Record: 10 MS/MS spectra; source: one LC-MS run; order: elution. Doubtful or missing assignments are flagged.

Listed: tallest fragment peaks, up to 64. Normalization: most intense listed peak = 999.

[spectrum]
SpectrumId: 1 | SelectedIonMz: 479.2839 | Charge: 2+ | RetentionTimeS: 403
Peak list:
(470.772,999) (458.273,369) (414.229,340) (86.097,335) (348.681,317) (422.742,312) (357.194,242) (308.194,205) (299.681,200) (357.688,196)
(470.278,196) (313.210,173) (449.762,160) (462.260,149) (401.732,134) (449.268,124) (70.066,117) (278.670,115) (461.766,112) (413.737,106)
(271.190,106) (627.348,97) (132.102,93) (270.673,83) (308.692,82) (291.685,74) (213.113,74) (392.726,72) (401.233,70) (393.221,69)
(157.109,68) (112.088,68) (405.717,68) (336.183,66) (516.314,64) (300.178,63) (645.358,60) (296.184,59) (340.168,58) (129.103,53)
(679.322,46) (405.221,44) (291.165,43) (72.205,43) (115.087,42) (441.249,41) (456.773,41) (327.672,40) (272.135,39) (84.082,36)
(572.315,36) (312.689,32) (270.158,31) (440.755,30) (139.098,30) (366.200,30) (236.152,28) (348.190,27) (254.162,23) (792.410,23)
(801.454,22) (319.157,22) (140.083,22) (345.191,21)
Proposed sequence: RRERDLL (0.95)
Peak annotations: 86.097 = L/I immonium | 112.088 = R-NH3 immonium | 132.102 = y1 | 272.135 = int(RD) | 291.165 = b4-NH3(2+) | 296.184 = b2-NH3 | 299.681 = b4(2+) | 313.210 = b2 | 348.190 = b5-H2O(2+) | 348.681 = b5-NH3(2+) | 357.194 = b5(2+) | 401.233 = y6(2+) | 405.221 = b6-NH3(2+) | 413.737 = b6(2+) | 470.278 = prec-H2O(2+) | 470.772 = prec-NH3(2+) | 516.314 = y4 | 627.348 = y5-H2O | 645.358 = y5 | 801.454 = y6

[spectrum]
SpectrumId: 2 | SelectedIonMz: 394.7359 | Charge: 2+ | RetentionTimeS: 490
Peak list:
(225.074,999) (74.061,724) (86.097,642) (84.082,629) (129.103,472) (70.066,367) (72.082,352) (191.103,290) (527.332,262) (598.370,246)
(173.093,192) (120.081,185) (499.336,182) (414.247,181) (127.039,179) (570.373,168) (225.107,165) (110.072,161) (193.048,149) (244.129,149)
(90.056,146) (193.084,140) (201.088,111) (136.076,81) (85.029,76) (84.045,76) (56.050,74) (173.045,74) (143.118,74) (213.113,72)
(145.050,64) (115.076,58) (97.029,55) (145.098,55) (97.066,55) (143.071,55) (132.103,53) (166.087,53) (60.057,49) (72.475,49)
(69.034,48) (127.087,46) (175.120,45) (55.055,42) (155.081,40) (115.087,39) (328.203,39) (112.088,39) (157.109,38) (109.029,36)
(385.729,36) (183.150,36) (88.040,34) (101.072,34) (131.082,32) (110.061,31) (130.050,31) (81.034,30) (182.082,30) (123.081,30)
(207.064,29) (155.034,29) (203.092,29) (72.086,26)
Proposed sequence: RVTGIATA (0.75)
Peak annotations: 72.082 = V immonium | 74.061 = T immonium | 86.097 = L/I immonium | 90.056 = y1 | 112.088 = R-NH3 immonium | 173.093 = y2-H2O | 191.103 = y2 | 244.129 = y3-H2O | 385.729 = prec-H2O(2+) | 414.247 = b4 | 499.336 = a5 | 527.332 = b5 | 570.373 = a6 | 598.370 = b6

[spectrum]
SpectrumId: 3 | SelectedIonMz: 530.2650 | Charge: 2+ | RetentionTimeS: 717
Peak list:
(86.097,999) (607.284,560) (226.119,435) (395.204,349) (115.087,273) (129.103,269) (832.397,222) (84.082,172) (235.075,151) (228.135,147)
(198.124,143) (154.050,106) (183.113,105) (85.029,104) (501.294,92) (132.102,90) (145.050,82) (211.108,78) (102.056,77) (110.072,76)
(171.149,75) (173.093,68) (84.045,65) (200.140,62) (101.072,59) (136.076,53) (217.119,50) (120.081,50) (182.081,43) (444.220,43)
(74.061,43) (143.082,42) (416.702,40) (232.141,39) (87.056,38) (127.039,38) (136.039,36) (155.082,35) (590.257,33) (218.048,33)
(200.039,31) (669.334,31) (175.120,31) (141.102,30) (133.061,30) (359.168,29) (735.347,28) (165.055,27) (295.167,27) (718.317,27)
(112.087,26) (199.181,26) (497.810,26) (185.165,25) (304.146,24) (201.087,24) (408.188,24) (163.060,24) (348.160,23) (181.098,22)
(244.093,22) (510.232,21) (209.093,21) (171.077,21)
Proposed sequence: INPQPDGRY (0.98)
Peak annotations: 84.045 = Q-NH3 immonium | 86.097 = L/I immonium | 87.056 = N immonium | 101.072 = Q immonium | 112.087 = R-NH3 immonium | 136.076 = Y immonium | 182.081 = y1 | 198.124 = int(PQ-CO) | 200.140 = a2 | 211.108 = b2-NH3 | 226.119 = int(PQ) | 228.135 = b2 | 304.146 = y5(2+) | 359.168 = y6-H2O(2+) | 395.204 = y3 | 408.188 = y7-NH3(2+) | 416.702 = y7(2+) | 510.232 = y4 | 590.257 = y5-NH3 | 607.284 = y5 | 718.317 = y6-NH3 | 735.347 = y6 | 832.397 = y7

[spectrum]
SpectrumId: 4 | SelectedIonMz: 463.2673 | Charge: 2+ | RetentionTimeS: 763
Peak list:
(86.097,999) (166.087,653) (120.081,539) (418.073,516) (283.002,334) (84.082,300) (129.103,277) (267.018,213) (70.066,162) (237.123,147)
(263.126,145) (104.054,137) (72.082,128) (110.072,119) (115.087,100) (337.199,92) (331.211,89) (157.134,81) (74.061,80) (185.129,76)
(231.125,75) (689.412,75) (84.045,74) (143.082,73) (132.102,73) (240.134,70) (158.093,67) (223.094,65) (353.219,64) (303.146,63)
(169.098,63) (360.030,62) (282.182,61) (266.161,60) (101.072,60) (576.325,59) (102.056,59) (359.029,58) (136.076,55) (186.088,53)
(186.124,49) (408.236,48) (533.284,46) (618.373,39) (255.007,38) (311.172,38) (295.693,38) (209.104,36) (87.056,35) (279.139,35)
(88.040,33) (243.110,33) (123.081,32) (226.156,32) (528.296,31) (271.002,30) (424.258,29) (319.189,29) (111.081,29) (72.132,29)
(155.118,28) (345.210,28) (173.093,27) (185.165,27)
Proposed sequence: KHAPALAAF (0.80)
Peak annotations: 70.066 = P immonium | 84.082 = K-NH3 immonium | 86.097 = L/I immonium | 110.072 = H immonium | 115.087 = int(AA-CO) | 120.081 = F immonium | 143.082 = int(AA) | 157.134 = int(AL-CO) | 166.087 = y1 | 169.098 = int(AP) | 185.129 = int(AL) | 209.104 = int(HA) | 237.123 = y2 | 240.134 = int(APA) | 266.161 = b2 | 282.182 = int(PAL) | 319.189 = b3-H2O | 337.199 = b3 | 345.210 = b7(2+) | 353.219 = int(APAL) | 424.258 = int(PALAA) | 618.373 = b6 | 689.412 = b7

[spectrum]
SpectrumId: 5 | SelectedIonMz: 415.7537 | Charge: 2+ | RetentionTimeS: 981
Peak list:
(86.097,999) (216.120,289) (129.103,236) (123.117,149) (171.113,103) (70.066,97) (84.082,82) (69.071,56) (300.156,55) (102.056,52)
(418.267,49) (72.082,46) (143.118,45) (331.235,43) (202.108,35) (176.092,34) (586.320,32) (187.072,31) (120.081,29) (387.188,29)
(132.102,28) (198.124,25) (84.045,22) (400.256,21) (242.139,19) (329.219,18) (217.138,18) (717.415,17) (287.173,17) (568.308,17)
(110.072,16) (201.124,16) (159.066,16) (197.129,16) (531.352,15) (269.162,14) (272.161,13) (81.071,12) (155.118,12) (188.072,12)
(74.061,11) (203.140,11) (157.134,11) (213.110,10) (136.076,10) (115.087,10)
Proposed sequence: IGEISKAL (0.99)
Peak annotations: 84.045 = E-H2O immonium | 84.082 = K-NH3 immonium | 86.097 = L/I immonium | 102.056 = E immonium | 132.102 = y1 | 143.118 = a2 | 171.113 = b2 | 187.072 = int(GE) | 201.124 = y4-NH3(2+) | 203.140 = y2 | 269.162 = int(SKA-H2O) | 272.161 = a3 | 287.173 = int(SKA) | 300.156 = b3 | 329.219 = int(ISK) | 331.235 = y3 | 387.188 = int(GEIS) | 400.256 = y4-H2O | 418.267 = y4 | 531.352 = y5 | 717.415 = y7

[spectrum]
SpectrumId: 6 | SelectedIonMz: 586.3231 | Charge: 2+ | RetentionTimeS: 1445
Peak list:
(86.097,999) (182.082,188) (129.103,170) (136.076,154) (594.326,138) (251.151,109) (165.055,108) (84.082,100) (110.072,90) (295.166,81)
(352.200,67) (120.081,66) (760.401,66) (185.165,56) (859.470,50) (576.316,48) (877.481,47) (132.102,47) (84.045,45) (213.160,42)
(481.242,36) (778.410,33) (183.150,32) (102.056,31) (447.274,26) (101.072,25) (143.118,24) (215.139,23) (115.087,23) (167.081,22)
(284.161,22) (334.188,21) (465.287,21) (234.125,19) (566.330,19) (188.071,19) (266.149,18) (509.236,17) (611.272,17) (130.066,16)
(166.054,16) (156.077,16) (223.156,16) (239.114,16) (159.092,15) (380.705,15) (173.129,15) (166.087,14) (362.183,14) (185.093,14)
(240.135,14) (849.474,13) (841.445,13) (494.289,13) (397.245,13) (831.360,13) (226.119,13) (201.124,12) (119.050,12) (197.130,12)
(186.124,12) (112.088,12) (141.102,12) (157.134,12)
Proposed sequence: LHTLEPSVIY (0.99)
Peak annotations: 84.045 = E-H2O immonium | 86.097 = L/I immonium | 102.056 = E immonium | 110.072 = H immonium | 136.076 = Y immonium | 167.081 = int(PS-H2O) | 182.082 = y1 | 185.093 = int(PS) | 185.165 = int(VI-CO) | 197.130 = int(TL-H2O) | 213.160 = int(VI) | 215.139 = int(TL) | 223.156 = a2 | 239.114 = int(HT) | 251.151 = b2 | 266.149 = int(PSV-H2O) | 284.161 = int(PSV) | 295.166 = y2 | 334.188 = b3-H2O | 352.200 = b3 | 380.705 = b7-H2O(2+) | 397.245 = int(PSVI) | 447.274 = b4-H2O | 465.287 = b4 | 481.242 = int(HTLE) | 566.330 = a5 | 576.316 = b5-H2O | 594.326 = b5 | 760.401 = b7-H2O | 778.410 = b7 | 859.470 = b8-H2O | 877.481 = b8

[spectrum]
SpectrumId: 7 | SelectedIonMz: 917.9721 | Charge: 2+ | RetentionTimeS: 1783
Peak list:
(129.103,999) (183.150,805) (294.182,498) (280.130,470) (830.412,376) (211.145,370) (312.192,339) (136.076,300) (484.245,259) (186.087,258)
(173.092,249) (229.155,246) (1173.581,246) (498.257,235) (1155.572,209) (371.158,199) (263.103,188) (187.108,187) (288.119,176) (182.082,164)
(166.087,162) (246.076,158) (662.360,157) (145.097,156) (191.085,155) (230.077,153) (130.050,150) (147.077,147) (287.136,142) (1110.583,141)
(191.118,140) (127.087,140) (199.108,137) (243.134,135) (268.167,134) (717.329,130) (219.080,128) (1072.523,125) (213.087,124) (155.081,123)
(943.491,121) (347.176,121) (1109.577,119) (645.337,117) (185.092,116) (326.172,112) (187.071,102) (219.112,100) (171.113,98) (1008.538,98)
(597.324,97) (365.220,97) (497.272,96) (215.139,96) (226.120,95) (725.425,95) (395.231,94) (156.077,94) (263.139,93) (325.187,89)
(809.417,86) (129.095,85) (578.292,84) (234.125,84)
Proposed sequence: M(+15.99)AKPSGEIIETPITANF (0.99)
Peak annotations: 155.081 = b2-CH4SO | 166.087 = y1 | 191.085 = a2 | 219.080 = b2 | 263.103 = y2-NH3 | 280.130 = y2 | 287.136 = int(TAN) | 294.182 = int(TPI-H2O) | 312.192 = int(TPI) | 347.176 = b3 | 371.158 = int(PSGE) | 484.245 = int(PSGEI) | 497.272 = int(PITAN) | 578.292 = b11-H2O(2+) | 597.324 = int(PSGEII) | 645.337 = y6-NH3 | 662.360 = y6 | 717.329 = b7 | 830.412 = b8 | 943.491 = b9 | 1008.538 = b10-CH4SO | 1072.523 = b10 | 1155.572 = b11-H2O | 1173.581 = b11

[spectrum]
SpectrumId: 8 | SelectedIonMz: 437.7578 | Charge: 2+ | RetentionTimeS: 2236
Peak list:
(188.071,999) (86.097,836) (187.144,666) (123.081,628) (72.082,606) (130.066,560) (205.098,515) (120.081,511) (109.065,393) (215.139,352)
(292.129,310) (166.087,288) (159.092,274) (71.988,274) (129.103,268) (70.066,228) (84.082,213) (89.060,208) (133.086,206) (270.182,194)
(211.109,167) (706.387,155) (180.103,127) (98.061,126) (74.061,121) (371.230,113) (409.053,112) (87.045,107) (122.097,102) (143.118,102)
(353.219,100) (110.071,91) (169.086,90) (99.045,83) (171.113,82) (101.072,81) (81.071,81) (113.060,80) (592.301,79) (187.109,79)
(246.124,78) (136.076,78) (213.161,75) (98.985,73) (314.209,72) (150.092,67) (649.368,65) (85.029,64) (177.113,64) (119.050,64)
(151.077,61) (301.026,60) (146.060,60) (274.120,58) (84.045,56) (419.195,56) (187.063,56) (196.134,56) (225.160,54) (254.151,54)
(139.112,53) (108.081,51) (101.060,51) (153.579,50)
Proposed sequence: TLVGIVSW (0.90)
Peak annotations: 72.082 = V immonium | 74.061 = a1 | 86.097 = L/I immonium | 159.092 = W immonium | 187.144 = a2 | 205.098 = y1 | 215.139 = b2 | 270.182 = int(LVG) | 274.120 = y2-H2O | 292.129 = y2 | 314.209 = b3 | 353.219 = b4-H2O | 371.230 = b4

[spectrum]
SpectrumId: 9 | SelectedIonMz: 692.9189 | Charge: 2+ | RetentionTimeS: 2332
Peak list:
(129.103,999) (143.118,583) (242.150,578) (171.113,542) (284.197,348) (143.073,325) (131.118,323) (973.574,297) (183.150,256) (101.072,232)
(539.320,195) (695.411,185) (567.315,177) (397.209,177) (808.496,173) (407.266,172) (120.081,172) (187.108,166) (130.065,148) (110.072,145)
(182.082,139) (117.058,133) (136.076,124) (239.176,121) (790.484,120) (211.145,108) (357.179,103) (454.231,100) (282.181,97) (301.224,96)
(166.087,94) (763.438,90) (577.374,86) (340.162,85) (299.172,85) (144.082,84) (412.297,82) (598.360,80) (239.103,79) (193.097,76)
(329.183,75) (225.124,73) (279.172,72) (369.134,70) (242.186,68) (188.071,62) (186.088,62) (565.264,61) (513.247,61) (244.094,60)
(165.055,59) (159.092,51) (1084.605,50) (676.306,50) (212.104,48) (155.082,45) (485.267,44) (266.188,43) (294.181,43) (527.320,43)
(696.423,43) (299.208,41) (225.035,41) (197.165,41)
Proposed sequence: GILQPIADGLKLF (0.98)
Peak annotations: 101.072 = Q immonium | 120.081 = F immonium | 143.118 = a2 | 166.087 = y1 | 171.113 = b2 | 244.094 = int(ADG) | 266.188 = b3-H2O | 279.172 = y2 | 282.181 = int(PIA) | 284.197 = b3 | 299.208 = int(GLK) | 357.179 = int(IADG) | 397.209 = int(PIAD) | 407.266 = y3 | 454.231 = int(PIADG) | 567.315 = int(PIADGL) | 577.374 = y5 | 763.438 = y7 | 973.574 = y9 | 1084.605 = y10-NH3

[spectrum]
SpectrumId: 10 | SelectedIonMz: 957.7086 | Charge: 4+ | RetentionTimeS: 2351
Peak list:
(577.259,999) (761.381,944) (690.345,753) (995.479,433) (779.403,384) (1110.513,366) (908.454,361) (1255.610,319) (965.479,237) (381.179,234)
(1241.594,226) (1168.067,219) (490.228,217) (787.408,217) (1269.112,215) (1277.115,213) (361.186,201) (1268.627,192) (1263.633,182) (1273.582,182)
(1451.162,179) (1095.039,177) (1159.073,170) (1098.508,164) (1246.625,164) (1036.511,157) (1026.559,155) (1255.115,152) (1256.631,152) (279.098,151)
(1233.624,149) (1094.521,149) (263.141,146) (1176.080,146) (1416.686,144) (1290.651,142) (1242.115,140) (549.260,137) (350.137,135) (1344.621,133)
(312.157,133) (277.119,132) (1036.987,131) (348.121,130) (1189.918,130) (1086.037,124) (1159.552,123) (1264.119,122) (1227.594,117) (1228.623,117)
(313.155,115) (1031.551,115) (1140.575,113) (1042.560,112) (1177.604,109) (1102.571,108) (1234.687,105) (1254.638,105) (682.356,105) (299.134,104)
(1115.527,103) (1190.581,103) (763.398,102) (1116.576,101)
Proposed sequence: none found

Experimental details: The sample is from Nitrospira moscoviensis. Experimental condition: strain: M-1; genome: NZ_CP011801.1; material: cells; medium: NOB mineral salts medium with nitrite; setting: membrane bioreactor, steady state; extract: membrane protein fraction (DDM solubilised). Digestion enzyme: chymotrypsin. Mass spectrometer: Q Exactive.